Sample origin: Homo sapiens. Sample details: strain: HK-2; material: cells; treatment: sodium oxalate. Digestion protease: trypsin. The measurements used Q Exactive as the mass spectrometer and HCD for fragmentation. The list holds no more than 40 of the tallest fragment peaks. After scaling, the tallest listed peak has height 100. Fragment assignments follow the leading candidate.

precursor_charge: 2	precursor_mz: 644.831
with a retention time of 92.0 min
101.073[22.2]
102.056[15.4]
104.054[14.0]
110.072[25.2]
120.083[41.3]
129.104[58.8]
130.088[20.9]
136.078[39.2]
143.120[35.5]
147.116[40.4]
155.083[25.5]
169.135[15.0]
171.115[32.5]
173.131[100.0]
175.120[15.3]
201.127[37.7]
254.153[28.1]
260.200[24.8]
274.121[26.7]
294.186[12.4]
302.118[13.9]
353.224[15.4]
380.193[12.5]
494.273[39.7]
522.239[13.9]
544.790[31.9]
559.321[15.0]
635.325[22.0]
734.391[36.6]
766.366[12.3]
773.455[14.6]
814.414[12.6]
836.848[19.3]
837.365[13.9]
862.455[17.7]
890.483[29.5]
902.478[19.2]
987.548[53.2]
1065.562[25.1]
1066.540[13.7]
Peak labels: [(987.55, "y9"), (494.27, "y9^2"), (734.39, "y6"), (890.48, "y8"), (254.15, "int. PGV"), (274.12, "a2"), (635.33, "y5"), (102.06, "imm E"), (353.22, "int. PGVV"), (175.12, "y1"), (104.05, "imm M"), (302.12, "b2"), (522.24, "y4")]
Putative IDs: {"DWPGVVLSMER": 0.99}
Share of listed intensity explained: 30%; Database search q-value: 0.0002; Precursor neutral mass: 1287.647 Da; Cleavage: one end was not made by the enzyme; Residues whose order the peaks leave open: D1-W2, G4-V5, S8-E10